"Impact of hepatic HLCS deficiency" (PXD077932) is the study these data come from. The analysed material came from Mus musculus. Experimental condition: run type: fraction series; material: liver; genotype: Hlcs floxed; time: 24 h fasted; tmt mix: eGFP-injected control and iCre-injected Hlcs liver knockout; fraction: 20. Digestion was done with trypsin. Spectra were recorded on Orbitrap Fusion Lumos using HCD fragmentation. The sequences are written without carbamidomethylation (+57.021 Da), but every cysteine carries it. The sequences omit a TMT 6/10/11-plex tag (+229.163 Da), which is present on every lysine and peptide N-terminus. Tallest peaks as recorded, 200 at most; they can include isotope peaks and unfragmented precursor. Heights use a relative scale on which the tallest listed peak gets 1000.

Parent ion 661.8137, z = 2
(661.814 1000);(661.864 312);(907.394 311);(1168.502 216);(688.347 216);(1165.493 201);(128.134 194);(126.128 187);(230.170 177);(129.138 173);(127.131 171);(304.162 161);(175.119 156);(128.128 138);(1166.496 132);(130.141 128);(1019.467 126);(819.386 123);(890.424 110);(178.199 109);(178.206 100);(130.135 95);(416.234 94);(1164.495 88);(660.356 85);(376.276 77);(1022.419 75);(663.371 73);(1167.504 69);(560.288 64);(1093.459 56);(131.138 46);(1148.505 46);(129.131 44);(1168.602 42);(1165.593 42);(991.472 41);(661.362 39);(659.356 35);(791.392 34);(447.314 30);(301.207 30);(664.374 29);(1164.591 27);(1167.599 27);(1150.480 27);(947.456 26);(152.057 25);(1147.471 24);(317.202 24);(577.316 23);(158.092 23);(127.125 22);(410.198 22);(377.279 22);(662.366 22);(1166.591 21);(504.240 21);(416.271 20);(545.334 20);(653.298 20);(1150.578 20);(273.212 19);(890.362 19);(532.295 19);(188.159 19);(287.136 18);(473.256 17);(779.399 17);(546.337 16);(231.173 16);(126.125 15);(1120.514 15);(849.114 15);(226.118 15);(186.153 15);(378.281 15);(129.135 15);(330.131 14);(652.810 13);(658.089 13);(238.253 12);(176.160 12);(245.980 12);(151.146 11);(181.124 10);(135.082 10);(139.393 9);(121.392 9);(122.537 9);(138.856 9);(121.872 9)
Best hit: ADGSQMAEER 0.99
Error: -0.5 ppm; Explained intensity: 67%; Cleavages seen: 9 of 9; Order not fixed by the main ion series: none
Matched peaks: prec++ at 661.814; y8 at 907.394; b5 at 688.347; tag reporter at 128.134; tag reporter at 126.128; intact tag at 230.170; tag reporter at 129.138; tag reporter at 127.131; y2 at 304.162; y1 at 175.119; tag reporter at 128.128; tag reporter at 130.141; b8 at 1019.467; b6 at 819.386; b7 at 890.424; tag reporter at 130.135; b2 at 416.234; a5 at 660.356; y9 at 1022.419; b4 at 560.288; tag reporter at 131.138; b9 at 1148.505; tag reporter at 129.131; a8 at 991.472; a5 iso1 at 661.362; a6 at 791.392; b1 at 301.207; y1-NH3 at 158.092; tag reporter at 127.125; a5 iso2 at 662.366; y4 at 504.240; prec-NH3++ at 653.298; a1 at 273.212; y8-NH3 at 890.362; a4 at 532.295; y2-NH3 at 287.136; b3 at 473.256; intact tag iso1 at 231.173; tag reporter at 126.125; a9 at 1120.514; tag reporter at 129.135; int. AEE at 330.131; prec-H2O++ at 652.810